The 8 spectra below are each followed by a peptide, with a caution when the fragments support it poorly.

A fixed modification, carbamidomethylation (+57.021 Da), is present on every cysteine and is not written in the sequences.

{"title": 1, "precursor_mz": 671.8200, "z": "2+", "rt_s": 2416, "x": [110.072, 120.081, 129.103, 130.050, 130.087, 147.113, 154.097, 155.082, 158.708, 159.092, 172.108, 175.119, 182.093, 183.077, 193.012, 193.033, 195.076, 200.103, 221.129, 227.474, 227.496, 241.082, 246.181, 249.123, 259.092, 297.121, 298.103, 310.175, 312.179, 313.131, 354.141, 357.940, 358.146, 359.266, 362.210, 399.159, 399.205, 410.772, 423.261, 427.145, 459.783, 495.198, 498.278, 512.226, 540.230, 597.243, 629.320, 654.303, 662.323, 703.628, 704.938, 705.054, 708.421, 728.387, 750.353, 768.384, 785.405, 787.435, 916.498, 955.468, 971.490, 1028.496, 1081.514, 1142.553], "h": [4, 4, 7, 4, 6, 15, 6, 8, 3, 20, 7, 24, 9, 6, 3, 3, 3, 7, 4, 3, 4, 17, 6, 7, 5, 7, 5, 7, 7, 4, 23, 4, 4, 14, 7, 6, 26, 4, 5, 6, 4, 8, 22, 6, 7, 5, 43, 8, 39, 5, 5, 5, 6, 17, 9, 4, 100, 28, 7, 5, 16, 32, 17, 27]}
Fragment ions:
- 785.405: y7
- 629.320: y5
- 1028.496: y9
- 399.205: y3
- 175.119: y1
- 354.141: b4-H2O
- 498.278: y4
- 159.092: immonium W
- 728.387: y6
- 971.490: y8
- 182.093: b2-H2O
- 200.103: b2
- 312.179: y2
- 297.121: b3-H2O
- 172.108: a2
- 183.077: b2-NH3
- 298.103: b3-NH3
- 597.243: b6-H2O
- 768.384: y7-NH3
- 110.072: immonium H
Candidates:
1. QAN(+0.98)GWGVMVSHR [0.55]
2. Q(+0.98)ANGWGVMVSHR [0.45]

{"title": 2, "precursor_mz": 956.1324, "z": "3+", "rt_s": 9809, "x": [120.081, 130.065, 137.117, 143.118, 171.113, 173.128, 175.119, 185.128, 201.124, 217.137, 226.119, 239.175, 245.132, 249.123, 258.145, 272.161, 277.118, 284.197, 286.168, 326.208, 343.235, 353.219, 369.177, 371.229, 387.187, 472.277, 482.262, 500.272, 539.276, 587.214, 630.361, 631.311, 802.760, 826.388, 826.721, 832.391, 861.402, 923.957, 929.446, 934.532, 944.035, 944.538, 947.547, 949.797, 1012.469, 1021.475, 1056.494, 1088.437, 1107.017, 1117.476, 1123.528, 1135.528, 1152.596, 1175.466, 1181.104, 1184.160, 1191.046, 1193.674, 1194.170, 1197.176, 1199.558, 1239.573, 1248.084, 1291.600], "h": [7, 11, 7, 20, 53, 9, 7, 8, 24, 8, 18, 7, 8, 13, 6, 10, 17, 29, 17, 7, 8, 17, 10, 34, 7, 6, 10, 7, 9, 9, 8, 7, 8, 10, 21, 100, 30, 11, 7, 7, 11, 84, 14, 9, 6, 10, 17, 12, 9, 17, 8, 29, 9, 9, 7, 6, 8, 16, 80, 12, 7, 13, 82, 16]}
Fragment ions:
- 1248.084: y22^2
- 171.113: b2
- 371.229: b4
- 861.402: y23^3
- 1135.528: y20^2
- 284.197: b3
- 143.118: a2
- 353.219: b4-H2O
- 1056.494: y18^2
- 1291.600: y23^2
- 1239.573: y22-NH3^2
- 272.161: int ALS
- 1107.017: y19^2
- 949.797: parent-H2O^3
- 343.235: a4
- 1191.046: y21-NH3^2
- 1123.528: y9
- 120.081: immonium F
- 929.446: y7
- 1199.558: y21^2
- 175.119: y1
- 1012.469: y17-NH3^2
Candidates:
1. VALSPQGTAQGELFLDDGHTFNYQTR via the M+1 peak [0.90]
Matched intensity: 39% | Bonds covered: 10 of 25

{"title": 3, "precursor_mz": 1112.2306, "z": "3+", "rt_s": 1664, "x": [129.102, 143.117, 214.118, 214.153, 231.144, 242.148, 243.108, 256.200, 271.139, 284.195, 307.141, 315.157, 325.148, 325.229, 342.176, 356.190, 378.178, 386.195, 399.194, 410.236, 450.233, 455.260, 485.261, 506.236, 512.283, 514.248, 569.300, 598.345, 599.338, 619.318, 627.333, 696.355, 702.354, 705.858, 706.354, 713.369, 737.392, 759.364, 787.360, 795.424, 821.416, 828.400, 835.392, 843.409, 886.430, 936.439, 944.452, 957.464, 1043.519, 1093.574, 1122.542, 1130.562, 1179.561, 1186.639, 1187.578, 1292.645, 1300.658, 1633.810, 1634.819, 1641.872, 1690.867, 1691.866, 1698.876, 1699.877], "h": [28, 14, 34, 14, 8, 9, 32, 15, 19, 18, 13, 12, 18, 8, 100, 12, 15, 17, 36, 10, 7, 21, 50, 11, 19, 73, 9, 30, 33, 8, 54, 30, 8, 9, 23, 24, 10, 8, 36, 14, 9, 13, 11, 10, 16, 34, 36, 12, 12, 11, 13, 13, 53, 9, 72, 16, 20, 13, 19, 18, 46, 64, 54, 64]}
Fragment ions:
- 1179.561: y11
- 936.439: y8
- 129.102: y1-H2O
- 706.354: y6
- 1634.819: y15+i
- 1292.645: y12
- 378.178: y3
- 1122.542: y10
- 1633.810: y15
- 307.141: y2
- 506.236: y4
- 835.392: y7
- 759.364: y14-NH3^2
- 619.318: y5
Candidates:
1. (+43.01)-KAVNEKSCNCLLLKVNQIGSVTESLQACK [0.90]
Precursor error: -4.3 ppm | Matched intensity: 17% | Bonds covered: 11 of 28

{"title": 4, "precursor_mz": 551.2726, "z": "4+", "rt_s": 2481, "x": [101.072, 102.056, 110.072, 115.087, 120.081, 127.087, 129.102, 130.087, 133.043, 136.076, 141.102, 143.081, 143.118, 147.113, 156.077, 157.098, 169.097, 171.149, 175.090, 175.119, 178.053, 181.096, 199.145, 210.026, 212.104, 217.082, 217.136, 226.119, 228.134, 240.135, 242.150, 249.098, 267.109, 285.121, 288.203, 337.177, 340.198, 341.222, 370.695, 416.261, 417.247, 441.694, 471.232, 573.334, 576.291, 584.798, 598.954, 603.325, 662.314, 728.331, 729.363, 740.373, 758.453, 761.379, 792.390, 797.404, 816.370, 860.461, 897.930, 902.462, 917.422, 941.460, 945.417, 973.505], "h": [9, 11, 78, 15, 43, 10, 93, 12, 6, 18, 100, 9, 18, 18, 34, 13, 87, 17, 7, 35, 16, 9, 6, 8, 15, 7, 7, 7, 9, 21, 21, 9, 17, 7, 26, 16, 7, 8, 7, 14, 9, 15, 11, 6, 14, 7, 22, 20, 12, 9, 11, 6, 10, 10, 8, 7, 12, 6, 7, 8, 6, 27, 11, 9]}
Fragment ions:
- 141.102: a2
- 129.102: int GV-CO
- 169.097: b2
- 110.072: immonium H
- 175.119: y1
- 941.460: y8
- 288.203: y2
- 598.954: y17^3
- 240.135: b3
- 603.325: y4
- 212.104: int PN
- 576.291: y11-NH3^2
- 157.098: int GV
- 662.314: y13-NH3^2
- 102.056: immonium E
- 471.232: y8^2
- 417.247: y3
- 728.331: y14^2
- 228.134: int AGV
- 792.390: y15^2
- 584.798: y11^2
- 370.695: y5^2
- 797.404: y6
- 340.198: int PNK
- 897.930: y17^2
Candidates:
1. APAPAPNKDGDAGVGSGHWELR [0.99]
Precursor error: -0.0 ppm | Matched intensity: 58% | Bonds covered: 13 of 21

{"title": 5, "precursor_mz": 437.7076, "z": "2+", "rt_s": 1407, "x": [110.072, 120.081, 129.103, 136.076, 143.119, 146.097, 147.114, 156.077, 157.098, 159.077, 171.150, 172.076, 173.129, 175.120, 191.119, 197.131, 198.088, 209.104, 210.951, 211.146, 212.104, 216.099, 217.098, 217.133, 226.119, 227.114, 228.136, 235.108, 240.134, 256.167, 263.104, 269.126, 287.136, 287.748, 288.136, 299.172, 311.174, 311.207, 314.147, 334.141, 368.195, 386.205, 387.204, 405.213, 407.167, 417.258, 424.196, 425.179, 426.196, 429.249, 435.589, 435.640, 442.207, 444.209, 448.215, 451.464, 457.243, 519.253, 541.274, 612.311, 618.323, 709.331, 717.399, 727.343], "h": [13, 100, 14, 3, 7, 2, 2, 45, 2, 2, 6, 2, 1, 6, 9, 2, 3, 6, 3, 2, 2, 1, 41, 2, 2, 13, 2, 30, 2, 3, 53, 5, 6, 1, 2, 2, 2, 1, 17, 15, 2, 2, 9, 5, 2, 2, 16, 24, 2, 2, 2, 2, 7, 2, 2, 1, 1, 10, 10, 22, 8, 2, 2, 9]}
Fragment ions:
- 120.081: immonium F
- 263.104: b2
- 156.077: y1
- 235.108: a2
- 425.179: y4-NH3
- 612.311: y6
- 314.147: y3
- 424.196: y4-H2O
- 334.141: b3
- 110.072: immonium H
- 227.114: y2
- 541.274: y5
- 727.343: y7
- 442.207: y4
- 209.104: y2-H2O
- 287.136: int QSA
- 269.126: int QSA-H2O
- 198.088: int QS-H2O
- 709.331: y7-H2O
- 228.136: int VQ
- 386.205: int AVQS
- 299.172: int AVQ
- 159.077: int SA
- 216.099: int QS
Candidates:
1. FDAVQSAH [0.99]
Precursor error: +2.9 ppm | Matched intensity: 70% | Bonds covered: 7 of 7

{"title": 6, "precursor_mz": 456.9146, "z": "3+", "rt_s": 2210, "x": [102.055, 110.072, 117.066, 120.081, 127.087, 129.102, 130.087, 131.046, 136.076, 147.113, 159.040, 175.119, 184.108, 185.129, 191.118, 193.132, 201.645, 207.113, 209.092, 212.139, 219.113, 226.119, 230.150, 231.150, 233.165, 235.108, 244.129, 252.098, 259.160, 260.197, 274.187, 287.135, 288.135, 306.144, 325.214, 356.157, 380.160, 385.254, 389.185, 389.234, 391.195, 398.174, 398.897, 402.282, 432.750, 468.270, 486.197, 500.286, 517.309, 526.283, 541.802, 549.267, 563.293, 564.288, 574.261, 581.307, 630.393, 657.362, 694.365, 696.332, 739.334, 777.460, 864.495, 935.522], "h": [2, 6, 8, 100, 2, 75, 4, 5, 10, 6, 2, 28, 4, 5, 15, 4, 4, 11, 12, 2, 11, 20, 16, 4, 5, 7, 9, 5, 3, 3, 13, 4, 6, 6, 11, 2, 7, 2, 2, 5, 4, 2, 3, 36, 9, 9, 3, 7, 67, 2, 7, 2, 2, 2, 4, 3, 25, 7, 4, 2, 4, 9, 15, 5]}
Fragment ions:
- 120.081: immonium F
- 517.309: y4
- 402.282: y3
- 175.119: y1
- 630.393: y5
- 191.118: int FA-CO
- 864.495: y7
- 274.187: y2
- 209.092: b3-NH3^2
- 207.113: int SF-CO
- 219.113: int FA
- 468.270: y8^2
- 777.460: y6
- 244.129: int DK
- 432.750: y7^2
- 541.802: y9^2
- 500.286: y4-NH3
- 235.108: int SF
- 306.144: int FAS
- 288.135: int FAS-H2O
- 389.234: y6^2
- 131.046: a1
- 935.522: y8
- 193.132: y3-NH3^2
- 201.645: y3^2
- 739.334: b6
- 287.135: b2
- 574.261: b5-H2O
- 259.160: y4^2
- 159.040: b1
- 385.254: y3-NH3
Candidates:
1. (+43.01)-DKFASFIDKVR [0.99]
Precursor error: +1.6 ppm | Matched intensity: 65% | Bonds covered: 10 of 10

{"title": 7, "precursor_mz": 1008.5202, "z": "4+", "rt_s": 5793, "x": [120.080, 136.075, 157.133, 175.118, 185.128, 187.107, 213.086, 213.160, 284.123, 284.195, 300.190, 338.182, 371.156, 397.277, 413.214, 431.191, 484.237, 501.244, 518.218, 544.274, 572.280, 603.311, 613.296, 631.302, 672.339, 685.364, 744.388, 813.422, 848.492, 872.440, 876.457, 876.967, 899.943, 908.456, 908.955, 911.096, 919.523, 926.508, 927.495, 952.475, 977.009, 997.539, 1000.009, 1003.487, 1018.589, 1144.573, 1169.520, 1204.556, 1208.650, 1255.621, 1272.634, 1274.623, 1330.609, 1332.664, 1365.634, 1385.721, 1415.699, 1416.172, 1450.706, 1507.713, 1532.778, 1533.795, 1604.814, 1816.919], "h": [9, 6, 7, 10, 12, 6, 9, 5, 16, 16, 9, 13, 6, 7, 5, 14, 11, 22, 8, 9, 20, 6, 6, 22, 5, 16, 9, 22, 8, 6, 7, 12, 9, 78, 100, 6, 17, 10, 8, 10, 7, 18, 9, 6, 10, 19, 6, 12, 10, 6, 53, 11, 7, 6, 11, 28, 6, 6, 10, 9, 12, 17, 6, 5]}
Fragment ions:
- 908.955: y15^2+i
- 908.456: y15^2
- 1272.634: y10
- 1385.721: y11
- 501.244: y3
- 813.422: y6
- 572.280: y4
- 1144.573: y9
- 997.539: y8
- 284.123: int PDA
- 685.364: y5
- 431.191: int PDAF
- 338.182: y2
- 185.128: int AL
- 1532.778: y12
- 175.118: y1
- 926.508: y7
- 213.086: int PD
- 544.274: int PDAFI
- 120.080: immonium F
- 899.943: y15-NH3^2
- 876.457: y15-CH4SO^2
- 157.133: int AL-CO
- 371.156: int SPDA
- 136.075: immonium Y
- 1415.699: y24-NH3^2
Candidates:
1. TVMVFHHFGKDFPKSEKLSPDAFIQM(+15.99)ALQLAYYR [0.90]
Precursor error: +6.0 ppm | Matched intensity: 61% | Bonds covered: 13 of 33

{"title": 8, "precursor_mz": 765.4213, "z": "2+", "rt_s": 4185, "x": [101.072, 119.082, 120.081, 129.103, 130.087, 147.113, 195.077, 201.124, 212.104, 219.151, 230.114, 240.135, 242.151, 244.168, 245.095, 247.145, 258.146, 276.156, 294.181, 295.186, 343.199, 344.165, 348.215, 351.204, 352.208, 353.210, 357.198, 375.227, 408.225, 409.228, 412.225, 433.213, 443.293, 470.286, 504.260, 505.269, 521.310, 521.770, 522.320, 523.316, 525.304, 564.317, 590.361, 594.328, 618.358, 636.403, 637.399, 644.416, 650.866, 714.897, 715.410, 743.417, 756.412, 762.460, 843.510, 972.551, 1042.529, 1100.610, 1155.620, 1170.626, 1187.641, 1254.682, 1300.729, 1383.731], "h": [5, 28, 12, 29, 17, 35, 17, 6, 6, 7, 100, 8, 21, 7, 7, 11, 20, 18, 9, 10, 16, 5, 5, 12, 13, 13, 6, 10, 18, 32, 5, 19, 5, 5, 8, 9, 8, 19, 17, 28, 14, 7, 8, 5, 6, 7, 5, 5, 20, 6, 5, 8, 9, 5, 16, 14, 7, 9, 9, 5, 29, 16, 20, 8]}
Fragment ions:
- 230.114: b2
- 147.113: y1
- 129.103: y1-H2O
- 1187.641: y10
- 242.151: int QL
- 1300.729: y11
- 258.146: y2-H2O
- 650.866: y11^2
- 521.770: b9^2
- 276.156: y2
- 130.087: y1-NH3
- 343.199: b3
- 843.510: y7
- 1254.682: b11
- 972.551: y8
- 375.227: y3
- 1100.610: y9
- 756.412: parent-H2O^2
- 1155.620: b10
- 1383.731: b12
- 1042.529: b9
- 201.124: int LS
- 212.104: b2-H2O
- 714.897: y12^2
- 644.416: y5
- 101.072: immonium Q
- 1170.626: y10-NH3
- 594.328: y10^2
- 412.225: b4-H2O
Candidates:
1. TQLSQEAQRIVEK [0.99]
Precursor error: +4.7 ppm | Matched intensity: 56% | Bonds covered: 11 of 12

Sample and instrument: The sample was taken from Homo sapiens. Precursors were fragmented using HCD.